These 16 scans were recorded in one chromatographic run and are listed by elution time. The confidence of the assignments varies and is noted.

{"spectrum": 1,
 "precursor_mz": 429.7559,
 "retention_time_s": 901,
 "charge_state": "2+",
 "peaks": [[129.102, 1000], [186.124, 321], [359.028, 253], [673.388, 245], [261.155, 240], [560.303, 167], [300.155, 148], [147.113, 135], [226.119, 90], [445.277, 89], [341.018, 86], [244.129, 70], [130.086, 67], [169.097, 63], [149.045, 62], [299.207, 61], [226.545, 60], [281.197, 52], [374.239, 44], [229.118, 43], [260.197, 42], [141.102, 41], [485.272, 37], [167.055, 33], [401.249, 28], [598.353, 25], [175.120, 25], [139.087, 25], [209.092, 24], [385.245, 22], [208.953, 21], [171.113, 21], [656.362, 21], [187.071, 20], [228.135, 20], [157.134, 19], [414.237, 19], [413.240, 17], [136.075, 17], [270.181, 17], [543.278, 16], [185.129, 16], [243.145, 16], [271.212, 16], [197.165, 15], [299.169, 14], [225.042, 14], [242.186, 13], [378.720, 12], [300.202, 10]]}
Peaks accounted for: {"129.102": "y1-H2O", "186.124": "b2", "673.388": "y6", "261.155": "y2", "560.303": "y5", "300.155": "internal IDA", "147.113": "y1", "445.277": "y4", "244.129": "y2-NH3", "130.086": "y1-NH3", "169.097": "b2-NH3", "299.207": "b3", "281.197": "b3-H2O", "374.239": "y3", "229.118": "internal ID", "485.272": "b5", "401.249": "y7^2+", "598.353": "b6", "656.362": "y6-NH3", "187.071": "internal DA", "228.135": "internal IN", "157.134": "internal AI-CO", "414.237": "b4", "413.240": "internal IDAI", "543.278": "y5-NH3", "185.129": "internal AI", "243.145": "y2-H2O", "271.212": "a3", "299.169": "internal AIN", "242.186": "internal KI"}
Proposed peptide: GKIDAINK
Probability: 99%
Lower-ranked matches: -
Elemental formula: C37H67N11O12; Error: +0.2 ppm; Species: Fervidobacterium pennivorans; Neutral mass: 857.497 Da; Peptide ends: one end was not made by the enzyme

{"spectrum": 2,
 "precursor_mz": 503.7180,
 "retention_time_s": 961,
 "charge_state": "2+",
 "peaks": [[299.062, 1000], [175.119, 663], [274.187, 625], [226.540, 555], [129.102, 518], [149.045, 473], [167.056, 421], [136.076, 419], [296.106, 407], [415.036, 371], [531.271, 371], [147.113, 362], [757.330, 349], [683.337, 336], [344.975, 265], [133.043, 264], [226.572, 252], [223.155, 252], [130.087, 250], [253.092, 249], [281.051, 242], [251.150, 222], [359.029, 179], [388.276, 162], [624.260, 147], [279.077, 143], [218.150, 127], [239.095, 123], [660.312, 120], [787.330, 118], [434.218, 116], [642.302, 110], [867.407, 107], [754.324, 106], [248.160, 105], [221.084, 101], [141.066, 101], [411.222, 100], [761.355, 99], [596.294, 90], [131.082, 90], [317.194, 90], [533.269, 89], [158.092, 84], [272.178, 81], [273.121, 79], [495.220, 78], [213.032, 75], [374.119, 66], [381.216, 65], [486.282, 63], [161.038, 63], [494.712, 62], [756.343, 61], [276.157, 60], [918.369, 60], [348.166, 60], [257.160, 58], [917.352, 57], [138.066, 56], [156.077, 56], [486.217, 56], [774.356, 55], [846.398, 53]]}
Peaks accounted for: {"129.102": "y1-H2O", "136.076": "immonium Y", "296.106": "a2", "147.113": "y1", "683.337": "y6", "133.043": "a1", "130.087": "y1-NH3", "248.160": "y2", "411.222": "y3", "596.294": "y5", "494.712": "precursor-H2O^2+", "846.398": "y7"}
Proposed peptide: C(+57.02)YSGQYTK
Probability: 90%
Lower-ranked matches: -
Elemental formula: C43H63N11O15S; Error: -1.1 ppm; Species: Fervidobacterium pennivorans; Neutral mass: 1005.421 Da; Peptide ends: one end was not made by the enzyme

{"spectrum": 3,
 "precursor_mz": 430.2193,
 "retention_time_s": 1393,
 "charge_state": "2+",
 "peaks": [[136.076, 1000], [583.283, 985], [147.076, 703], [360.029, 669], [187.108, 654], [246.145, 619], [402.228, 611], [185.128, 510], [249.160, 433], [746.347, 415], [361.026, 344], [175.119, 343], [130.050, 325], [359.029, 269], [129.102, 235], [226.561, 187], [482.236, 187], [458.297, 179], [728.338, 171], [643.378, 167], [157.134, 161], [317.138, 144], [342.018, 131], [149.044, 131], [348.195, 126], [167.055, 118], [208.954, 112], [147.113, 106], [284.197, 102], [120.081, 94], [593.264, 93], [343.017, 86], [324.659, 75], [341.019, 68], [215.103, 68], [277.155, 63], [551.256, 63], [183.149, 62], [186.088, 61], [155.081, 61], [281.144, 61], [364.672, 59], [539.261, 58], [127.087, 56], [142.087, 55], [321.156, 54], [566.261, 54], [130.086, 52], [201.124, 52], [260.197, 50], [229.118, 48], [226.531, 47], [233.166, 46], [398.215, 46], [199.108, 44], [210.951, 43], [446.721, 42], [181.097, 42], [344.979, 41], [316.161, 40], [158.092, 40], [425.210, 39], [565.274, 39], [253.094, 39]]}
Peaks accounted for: {"136.076": "immonium Y", "583.283": "y5", "249.160": "a2", "746.347": "y6", "175.119": "y1", "482.236": "y4", "728.338": "y6-H2O", "277.155": "b2", "364.672": "y6-H2O^2+", "321.156": "y2-NH3", "566.261": "y5-NH3", "158.092": "y1-NH3", "425.210": "y3", "565.274": "y5-H2O"}
Proposed peptide: IYTGSYR
Probability: 99%
Lower-ranked matches: -
Elemental formula: C39H58N10O12; Error: +0.6 ppm; Species: Fervidobacterium pennivorans; Neutral mass: 858.424 Da; Peptide ends: one end was not made by the enzyme

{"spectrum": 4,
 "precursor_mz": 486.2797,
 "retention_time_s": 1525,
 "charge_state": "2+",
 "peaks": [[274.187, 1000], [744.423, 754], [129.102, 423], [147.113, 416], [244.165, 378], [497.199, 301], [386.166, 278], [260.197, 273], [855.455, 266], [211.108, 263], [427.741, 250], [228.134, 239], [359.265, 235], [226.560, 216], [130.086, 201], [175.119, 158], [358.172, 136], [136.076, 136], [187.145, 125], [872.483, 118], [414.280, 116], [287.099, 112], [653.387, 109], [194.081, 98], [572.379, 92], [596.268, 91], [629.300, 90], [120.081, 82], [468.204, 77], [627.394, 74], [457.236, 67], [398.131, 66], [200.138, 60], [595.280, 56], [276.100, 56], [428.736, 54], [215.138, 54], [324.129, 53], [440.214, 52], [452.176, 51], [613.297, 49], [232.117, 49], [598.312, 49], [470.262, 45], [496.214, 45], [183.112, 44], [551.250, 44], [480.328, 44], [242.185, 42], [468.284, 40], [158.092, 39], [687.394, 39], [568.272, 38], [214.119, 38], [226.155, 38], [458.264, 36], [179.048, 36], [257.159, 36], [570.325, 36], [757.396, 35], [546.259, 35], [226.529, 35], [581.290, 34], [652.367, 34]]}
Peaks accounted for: {"744.423": "y7", "129.102": "y1-H2O", "147.113": "y1", "497.199": "b5-NH3", "386.166": "internal GDNV", "260.197": "y2", "855.455": "y8-NH3", "211.108": "b2-NH3", "427.741": "y8-H2O^2+", "228.134": "b2", "359.265": "y3", "130.086": "y1-NH3", "872.483": "y8", "287.099": "internal GDN", "572.379": "y5", "596.268": "b6-NH3", "200.138": "a2", "595.280": "b6-H2O", "613.297": "b6", "496.214": "b5-H2O", "242.185": "y2-H2O", "214.119": "internal NV", "257.159": "a3"}
Proposed peptide: VQGDNVVIK
Probability: 99%
Lower-ranked matches: -
Elemental formula: C42H74N12O14; Error: +0.1 ppm; Neutral mass: 970.545 Da; Peptide ends: one end was not made by the enzyme

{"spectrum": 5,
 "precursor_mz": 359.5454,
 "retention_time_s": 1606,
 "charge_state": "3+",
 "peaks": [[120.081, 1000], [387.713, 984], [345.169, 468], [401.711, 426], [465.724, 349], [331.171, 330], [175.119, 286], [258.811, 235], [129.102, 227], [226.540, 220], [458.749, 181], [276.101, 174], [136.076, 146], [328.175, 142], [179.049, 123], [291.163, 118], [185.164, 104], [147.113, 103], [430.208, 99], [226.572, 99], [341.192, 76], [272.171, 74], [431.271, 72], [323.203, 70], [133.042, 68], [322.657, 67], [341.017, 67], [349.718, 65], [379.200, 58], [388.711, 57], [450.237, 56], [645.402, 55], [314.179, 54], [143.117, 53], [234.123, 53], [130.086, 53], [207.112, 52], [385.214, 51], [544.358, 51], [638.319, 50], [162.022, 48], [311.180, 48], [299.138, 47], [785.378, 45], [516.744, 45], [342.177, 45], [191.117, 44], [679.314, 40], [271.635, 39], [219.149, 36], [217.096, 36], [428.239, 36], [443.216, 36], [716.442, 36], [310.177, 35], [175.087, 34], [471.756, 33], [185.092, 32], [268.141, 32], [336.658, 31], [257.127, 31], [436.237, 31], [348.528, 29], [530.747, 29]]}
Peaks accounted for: {"120.081": "immonium F", "175.119": "y1", "431.271": "y3", "323.203": "y5^2+", "349.718": "y6-H2O^2+", "645.402": "y5", "234.123": "a2", "544.358": "y4", "716.442": "y6"}
Proposed peptide: NFVATIQKR
Probability: 60%
Lower-ranked matches: -
Neutral mass: 1075.614 Da

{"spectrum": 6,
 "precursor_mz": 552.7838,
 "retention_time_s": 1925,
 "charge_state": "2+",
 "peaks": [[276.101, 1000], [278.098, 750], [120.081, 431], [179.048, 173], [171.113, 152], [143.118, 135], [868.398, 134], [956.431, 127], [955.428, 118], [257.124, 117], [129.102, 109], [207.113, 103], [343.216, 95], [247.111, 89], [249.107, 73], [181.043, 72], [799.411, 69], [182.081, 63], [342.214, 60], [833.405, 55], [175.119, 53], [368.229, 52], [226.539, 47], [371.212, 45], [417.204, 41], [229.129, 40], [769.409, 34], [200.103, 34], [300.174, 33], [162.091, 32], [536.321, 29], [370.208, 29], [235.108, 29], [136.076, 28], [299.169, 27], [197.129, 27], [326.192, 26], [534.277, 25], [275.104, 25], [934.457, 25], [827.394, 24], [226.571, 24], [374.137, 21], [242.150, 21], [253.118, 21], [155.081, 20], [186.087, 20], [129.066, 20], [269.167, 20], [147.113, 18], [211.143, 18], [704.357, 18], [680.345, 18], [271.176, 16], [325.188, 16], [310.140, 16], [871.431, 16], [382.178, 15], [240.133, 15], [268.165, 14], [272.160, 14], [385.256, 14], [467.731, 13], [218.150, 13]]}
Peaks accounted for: no ion series assigned
Proposed peptide: unidentified
Neutral mass: 1103.553 Da

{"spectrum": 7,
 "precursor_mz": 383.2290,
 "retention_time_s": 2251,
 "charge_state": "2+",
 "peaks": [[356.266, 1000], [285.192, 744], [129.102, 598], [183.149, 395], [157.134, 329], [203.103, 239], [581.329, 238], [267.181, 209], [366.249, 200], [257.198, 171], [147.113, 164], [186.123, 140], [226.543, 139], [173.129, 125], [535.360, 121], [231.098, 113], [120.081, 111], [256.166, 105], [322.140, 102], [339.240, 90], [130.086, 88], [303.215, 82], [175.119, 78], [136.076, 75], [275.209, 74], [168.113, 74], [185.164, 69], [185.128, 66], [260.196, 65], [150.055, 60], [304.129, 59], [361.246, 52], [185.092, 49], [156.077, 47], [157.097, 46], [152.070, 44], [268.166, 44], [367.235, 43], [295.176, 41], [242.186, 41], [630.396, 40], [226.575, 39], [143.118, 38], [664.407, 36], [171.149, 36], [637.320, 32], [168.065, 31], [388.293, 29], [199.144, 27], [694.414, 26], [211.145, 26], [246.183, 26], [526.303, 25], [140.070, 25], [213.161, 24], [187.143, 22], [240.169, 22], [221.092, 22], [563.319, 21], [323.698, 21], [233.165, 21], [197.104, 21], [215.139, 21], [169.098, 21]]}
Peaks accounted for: {"129.102": "y1-H2O", "157.134": "a2", "581.329": "y5", "147.113": "y1", "130.086": "y1-NH3", "136.076": "immonium Y", "185.128": "b2", "260.196": "y2", "361.246": "y3", "242.186": "y2-H2O", "694.414": "y6", "563.319": "y5-H2O"}
Proposed peptide: ALGYTLK
Probability: 75%
Lower-ranked matches: -
Neutral mass: 764.443 Da

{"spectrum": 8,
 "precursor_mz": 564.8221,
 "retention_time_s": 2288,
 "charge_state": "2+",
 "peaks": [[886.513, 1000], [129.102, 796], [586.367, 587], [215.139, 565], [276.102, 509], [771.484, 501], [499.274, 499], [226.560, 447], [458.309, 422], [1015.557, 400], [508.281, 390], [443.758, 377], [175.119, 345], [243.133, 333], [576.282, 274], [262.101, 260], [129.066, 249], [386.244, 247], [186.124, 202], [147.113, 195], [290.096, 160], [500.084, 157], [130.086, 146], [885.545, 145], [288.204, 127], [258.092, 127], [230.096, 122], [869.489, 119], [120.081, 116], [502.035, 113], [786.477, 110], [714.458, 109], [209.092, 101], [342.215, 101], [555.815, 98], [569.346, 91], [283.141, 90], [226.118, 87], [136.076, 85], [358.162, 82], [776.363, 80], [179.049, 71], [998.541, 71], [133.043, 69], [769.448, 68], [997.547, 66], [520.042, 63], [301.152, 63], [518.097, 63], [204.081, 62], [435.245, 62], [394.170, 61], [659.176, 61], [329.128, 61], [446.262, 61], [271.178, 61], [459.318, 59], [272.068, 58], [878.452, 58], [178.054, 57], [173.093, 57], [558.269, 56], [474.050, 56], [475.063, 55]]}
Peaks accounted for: {"886.513": "y8", "586.367": "y5", "215.139": "a2", "771.484": "y7", "499.274": "y9-H2O^2+", "458.309": "y4", "1015.557": "y9", "508.281": "y9^2+", "443.758": "y8^2+", "175.119": "y1", "243.133": "b2", "386.244": "y7^2+", "186.124": "internal GK", "288.204": "y2", "869.489": "y8-NH3", "714.458": "y6", "555.815": "precursor-H2O^2+", "569.346": "y5-NH3", "358.162": "b3", "997.547": "y9-H2O", "301.152": "internal DGK", "435.245": "y8-NH3^2+", "271.178": "y2-NH3"}
Proposed peptide: IEDGKQGILR
Probability: 99%
Lower-ranked matches: -
Elemental formula: C48H85N15O16; Error: -0.2 ppm; Species: Fervidobacterium pennivorans; Neutral mass: 1127.630 Da; Peptide ends: one end was not made by the enzyme

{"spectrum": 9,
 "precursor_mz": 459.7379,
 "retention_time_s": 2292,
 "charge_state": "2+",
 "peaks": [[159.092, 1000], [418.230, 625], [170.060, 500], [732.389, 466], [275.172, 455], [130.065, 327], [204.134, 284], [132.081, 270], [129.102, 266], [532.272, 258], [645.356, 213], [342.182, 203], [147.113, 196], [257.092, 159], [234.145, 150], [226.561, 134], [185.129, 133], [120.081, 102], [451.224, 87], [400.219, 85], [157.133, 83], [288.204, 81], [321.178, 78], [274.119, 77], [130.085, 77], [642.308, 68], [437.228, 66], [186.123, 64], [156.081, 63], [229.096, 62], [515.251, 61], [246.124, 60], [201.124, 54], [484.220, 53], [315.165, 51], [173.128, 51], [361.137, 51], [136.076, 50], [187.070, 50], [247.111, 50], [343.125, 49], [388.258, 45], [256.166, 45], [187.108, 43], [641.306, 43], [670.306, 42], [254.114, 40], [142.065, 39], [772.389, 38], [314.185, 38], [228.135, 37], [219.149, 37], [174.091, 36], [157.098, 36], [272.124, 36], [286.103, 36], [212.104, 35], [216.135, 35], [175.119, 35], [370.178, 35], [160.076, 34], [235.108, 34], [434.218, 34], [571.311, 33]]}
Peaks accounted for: {"159.092": "immonium W", "418.230": "y4", "732.389": "y7", "129.102": "y1-H2O", "532.272": "y5", "645.356": "y6", "147.113": "y1", "234.145": "y2", "451.224": "precursor-NH3^2+", "400.219": "y4-H2O", "321.178": "y3", "274.119": "b2", "130.085": "y1-NH3", "515.251": "y5-NH3", "246.124": "a2", "201.124": "internal SI", "484.220": "b4-NH3", "315.165": "internal SIN", "173.128": "internal SI-CO", "254.114": "internal PSS-H2O", "228.135": "internal IN", "272.124": "internal PSS", "212.104": "internal NP", "216.135": "y2-H2O"}
Proposed peptide: WSINPSSK
Probability: 99%
Lower-ranked matches: -
Elemental formula: C41H63N11O13; Error: +0.6 ppm; Species: Fervidobacterium pennivorans; Neutral mass: 917.461 Da; Peptide ends: one end was not made by the enzyme

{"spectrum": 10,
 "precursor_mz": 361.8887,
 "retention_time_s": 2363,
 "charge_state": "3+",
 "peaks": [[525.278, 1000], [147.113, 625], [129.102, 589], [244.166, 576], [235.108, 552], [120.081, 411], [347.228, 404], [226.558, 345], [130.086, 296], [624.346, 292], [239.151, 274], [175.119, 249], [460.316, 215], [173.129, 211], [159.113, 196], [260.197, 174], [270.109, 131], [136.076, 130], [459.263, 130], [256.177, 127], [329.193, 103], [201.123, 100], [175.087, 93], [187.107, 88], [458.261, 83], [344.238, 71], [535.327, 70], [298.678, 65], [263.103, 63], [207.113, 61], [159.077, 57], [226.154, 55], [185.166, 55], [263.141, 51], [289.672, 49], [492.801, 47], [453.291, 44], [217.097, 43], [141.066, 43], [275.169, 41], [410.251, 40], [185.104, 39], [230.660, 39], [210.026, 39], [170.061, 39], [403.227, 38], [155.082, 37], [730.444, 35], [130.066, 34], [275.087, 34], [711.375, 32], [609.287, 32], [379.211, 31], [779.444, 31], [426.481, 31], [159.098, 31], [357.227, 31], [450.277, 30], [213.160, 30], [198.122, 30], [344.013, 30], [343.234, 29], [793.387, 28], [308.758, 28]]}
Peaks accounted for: {"525.278": "b5", "147.113": "y1", "129.102": "y1-H2O", "120.081": "b2-NH3^2+", "347.228": "y3", "130.086": "y1-NH3", "624.346": "b6", "239.151": "b2-NH3", "460.316": "y4", "173.129": "internal IS-CO", "260.197": "y2", "270.109": "internal PGD", "256.177": "b2", "329.193": "y6-NH3^2+", "201.123": "internal IS", "185.166": "internal VI-CO", "263.141": "b5^2+", "492.801": "y9^2+", "410.251": "b4", "230.660": "y4^2+", "155.082": "internal PG", "213.160": "internal VI"}
Proposed peptide: VRPGDVISIK
Probability: 99%
Lower-ranked matches: -
Elemental formula: C48H86N14O14; Error: -0.5 ppm; Species: Fervidobacterium pennivorans; Neutral mass: 1082.644 Da; Peptide ends: one end was not made by the enzyme

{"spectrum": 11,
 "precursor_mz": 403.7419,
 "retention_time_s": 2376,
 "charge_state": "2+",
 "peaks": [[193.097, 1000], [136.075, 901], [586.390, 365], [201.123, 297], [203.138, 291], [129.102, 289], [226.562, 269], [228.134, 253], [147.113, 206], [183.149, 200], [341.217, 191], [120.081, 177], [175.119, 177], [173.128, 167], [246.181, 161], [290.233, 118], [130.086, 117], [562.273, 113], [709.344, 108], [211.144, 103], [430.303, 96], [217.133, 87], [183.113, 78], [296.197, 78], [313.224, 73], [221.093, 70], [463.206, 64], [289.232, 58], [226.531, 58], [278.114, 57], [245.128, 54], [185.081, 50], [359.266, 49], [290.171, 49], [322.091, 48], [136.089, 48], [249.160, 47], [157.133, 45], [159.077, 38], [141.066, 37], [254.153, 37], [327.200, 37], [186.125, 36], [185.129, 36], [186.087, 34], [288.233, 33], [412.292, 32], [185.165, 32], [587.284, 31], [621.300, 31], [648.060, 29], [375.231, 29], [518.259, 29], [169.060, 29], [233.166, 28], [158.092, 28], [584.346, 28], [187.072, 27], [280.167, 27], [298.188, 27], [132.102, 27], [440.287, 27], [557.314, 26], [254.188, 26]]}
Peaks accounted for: {"193.097": "a2", "136.075": "immonium Y", "586.390": "y6", "129.102": "y1-H2O", "228.134": "internal GVA", "147.113": "y1", "341.217": "internal GVAI", "246.181": "y2", "130.086": "y1-NH3", "430.303": "y4", "221.093": "b2", "278.114": "b3", "359.266": "y3", "157.133": "internal AI-CO", "185.129": "internal AI", "412.292": "y4-H2O", "375.231": "y7^2+"}
Proposed peptide: GYGVAIVK
Probability: 99%
Lower-ranked matches: -
Elemental formula: C38H63N9O10; Error: -0.7 ppm; Species: Fervidobacterium pennivorans; Neutral mass: 805.469 Da; Peptide ends: one end was not made by the enzyme

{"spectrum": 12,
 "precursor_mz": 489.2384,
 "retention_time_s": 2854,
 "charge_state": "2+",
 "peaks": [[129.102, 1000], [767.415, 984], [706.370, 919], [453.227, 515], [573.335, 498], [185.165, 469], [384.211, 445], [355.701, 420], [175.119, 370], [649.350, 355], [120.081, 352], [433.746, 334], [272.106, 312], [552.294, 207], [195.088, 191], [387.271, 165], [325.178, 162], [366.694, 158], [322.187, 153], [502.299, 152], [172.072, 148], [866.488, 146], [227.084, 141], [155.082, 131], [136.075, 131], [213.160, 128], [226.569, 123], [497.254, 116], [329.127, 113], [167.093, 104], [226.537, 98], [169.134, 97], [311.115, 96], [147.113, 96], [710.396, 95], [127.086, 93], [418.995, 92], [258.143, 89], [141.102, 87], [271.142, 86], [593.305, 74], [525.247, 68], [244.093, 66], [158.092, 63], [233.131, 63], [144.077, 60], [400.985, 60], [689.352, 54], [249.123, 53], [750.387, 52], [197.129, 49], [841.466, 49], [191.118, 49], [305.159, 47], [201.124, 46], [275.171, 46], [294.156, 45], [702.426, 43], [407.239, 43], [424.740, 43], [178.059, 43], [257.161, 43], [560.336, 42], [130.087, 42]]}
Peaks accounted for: {"706.370": "y6", "453.227": "y3", "175.119": "y1", "649.350": "y5", "120.081": "immonium F", "272.106": "b2", "552.294": "y4", "325.178": "y5^2+", "322.187": "y2", "497.254": "a5", "329.127": "b3", "311.115": "b3-H2O", "525.247": "b5", "158.092": "y1-NH3", "305.159": "y2-NH3"}
Proposed peptide: C(+39.99)KGPVMFR
Probability: 75%
Lower-ranked matches: -
Neutral mass: 976.462 Da

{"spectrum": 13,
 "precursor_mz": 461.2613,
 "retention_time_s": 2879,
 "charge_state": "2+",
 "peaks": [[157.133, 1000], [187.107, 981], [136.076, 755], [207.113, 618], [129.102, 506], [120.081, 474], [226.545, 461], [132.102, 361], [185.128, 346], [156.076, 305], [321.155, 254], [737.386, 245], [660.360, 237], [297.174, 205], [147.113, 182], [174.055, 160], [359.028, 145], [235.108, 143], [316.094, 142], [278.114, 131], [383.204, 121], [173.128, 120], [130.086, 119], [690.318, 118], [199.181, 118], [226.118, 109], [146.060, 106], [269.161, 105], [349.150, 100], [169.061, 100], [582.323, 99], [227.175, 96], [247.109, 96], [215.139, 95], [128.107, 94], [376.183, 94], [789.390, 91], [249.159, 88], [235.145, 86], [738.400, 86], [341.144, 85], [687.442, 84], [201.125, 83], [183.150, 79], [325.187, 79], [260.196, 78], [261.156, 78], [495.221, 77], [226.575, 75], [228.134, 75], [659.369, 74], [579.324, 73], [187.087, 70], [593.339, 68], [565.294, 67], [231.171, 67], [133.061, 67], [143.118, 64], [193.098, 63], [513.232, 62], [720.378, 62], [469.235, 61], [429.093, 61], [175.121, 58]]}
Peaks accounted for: {"157.133": "a2", "185.128": "b2", "156.076": "y1", "737.386": "y7", "297.174": "y5^2+", "383.204": "y3", "269.161": "y2", "325.187": "internal PIN", "593.339": "y5"}
Proposed peptide: ALSGPINIH
Probability: 98%
Lower-ranked matches: -
Elemental formula: C41H68N12O12; Error: +0.1 ppm; Species: Fervidobacterium pennivorans; Neutral mass: 920.508 Da; Peptide ends: one end was not made by the enzyme

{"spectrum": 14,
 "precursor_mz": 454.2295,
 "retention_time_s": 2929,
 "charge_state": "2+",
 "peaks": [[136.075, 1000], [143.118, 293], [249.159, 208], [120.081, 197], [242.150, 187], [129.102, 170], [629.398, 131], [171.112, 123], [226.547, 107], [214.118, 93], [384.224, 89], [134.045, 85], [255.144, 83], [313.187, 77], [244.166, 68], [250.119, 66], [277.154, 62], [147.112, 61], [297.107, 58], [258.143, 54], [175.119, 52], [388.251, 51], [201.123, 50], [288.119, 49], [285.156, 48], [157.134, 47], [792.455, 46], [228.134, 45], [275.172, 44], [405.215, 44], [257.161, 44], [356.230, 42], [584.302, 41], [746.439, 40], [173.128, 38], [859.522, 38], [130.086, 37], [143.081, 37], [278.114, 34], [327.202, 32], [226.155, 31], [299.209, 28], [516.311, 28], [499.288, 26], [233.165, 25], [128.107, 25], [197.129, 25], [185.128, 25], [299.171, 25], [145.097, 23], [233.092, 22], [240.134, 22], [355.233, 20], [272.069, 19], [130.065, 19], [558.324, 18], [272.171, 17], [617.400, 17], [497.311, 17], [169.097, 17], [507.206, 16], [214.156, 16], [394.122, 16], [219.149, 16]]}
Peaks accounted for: {"136.075": "immonium Y", "143.118": "a2", "242.150": "b3", "171.112": "b2", "214.118": "internal AAA", "384.224": "b5", "134.045": "y1", "313.187": "b4", "250.119": "internal NY-CO", "297.107": "y2", "157.134": "internal AI-CO", "228.134": "internal IN", "356.230": "a5", "143.081": "internal AA", "278.114": "internal NY", "327.202": "internal AAAI", "185.128": "internal AI", "299.171": "internal AIN", "497.311": "b6", "507.206": "y4-NH3", "214.156": "a3", "394.122": "y3-NH3"}
Proposed peptide: AVAAAINYD
Probability: 99%
Lower-ranked matches: -
Elemental formula: C40H62N10O14; Error: -0.3 ppm; Neutral mass: 906.444 Da; Peptide ends: one end was not made by the enzyme

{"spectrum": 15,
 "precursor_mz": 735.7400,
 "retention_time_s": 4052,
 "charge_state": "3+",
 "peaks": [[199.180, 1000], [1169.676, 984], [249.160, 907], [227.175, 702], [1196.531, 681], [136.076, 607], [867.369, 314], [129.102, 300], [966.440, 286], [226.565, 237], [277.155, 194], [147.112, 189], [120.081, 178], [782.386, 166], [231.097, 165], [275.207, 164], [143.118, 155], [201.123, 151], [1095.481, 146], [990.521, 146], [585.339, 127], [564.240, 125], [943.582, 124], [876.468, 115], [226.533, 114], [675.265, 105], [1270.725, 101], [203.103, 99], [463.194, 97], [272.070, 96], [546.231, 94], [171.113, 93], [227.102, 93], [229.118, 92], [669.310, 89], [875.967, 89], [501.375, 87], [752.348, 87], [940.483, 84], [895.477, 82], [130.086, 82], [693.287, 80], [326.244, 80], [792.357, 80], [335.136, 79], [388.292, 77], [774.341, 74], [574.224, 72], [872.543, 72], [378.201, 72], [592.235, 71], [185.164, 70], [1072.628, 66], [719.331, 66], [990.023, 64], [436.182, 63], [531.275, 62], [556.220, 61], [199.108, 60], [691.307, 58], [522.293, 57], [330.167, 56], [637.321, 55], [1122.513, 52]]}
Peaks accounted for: {"199.180": "a2", "1169.676": "y10", "227.175": "b2", "129.102": "y1-H2O", "147.112": "y1", "275.207": "y2", "990.521": "y19^2+ M+1", "585.339": "y10^2+", "943.582": "y8", "876.468": "y17^2+ M+1", "1270.725": "y11", "669.310": "internal PEAEEI", "875.967": "y17^2+", "501.375": "y4", "940.483": "y18^2+", "130.086": "y1-NH3", "326.244": "b3", "388.292": "y3", "872.543": "y7", "1072.628": "y9", "990.023": "y19^2+"}
Proposed peptide: IIVEGAN(-17.03)GPTTPEAEEILIKK
Probability: 65%
Lower-ranked matches: -
Neutral mass: 2204.198 Da

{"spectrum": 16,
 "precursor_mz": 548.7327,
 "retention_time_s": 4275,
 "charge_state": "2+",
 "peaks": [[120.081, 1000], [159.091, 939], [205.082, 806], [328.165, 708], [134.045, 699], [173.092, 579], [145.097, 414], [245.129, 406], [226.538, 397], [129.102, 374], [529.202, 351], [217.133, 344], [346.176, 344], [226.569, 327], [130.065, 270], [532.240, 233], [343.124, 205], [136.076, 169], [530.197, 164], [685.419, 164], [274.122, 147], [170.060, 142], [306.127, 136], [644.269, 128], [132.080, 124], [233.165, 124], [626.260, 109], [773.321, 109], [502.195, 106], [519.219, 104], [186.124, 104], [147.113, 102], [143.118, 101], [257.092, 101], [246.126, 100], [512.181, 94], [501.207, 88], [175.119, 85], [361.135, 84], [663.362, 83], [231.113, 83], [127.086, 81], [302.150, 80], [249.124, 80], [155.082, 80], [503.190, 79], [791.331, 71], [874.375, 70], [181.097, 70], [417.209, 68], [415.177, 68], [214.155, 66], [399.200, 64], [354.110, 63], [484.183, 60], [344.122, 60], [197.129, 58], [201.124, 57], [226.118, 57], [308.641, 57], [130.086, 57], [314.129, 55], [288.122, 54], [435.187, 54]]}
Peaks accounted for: {"120.081": "immonium F", "159.091": "immonium W", "205.082": "y2", "328.165": "internal TPF-H2O", "134.045": "y1", "529.202": "b5-H2O", "346.176": "internal TPF", "532.240": "y5-H2O", "274.122": "b2", "306.127": "y3", "644.269": "b6", "626.260": "b6-H2O", "773.321": "b7-H2O", "246.126": "a2", "361.135": "internal SDGT", "791.331": "b7", "874.375": "b8-H2O", "288.122": "y3-H2O", "435.187": "y4-H2O"}
Proposed peptide: WSDGTPFTAD
Probability: 99%
Lower-ranked matches: -
Elemental formula: C49H65N11O18; Error: -0.1 ppm; Species: Fervidobacterium pennivorans; Neutral mass: 1095.451 Da; Peptide ends: one end was not made by the enzyme

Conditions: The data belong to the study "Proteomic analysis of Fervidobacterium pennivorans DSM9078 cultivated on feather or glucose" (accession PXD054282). The sample under study is from Fervidobacterium pennivorans DSM 9078. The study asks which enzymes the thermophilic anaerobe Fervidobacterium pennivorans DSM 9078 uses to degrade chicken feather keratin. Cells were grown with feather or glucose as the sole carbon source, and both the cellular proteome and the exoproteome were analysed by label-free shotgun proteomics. Digested with trypsin. Instrument = Orbitrap Exploris 480.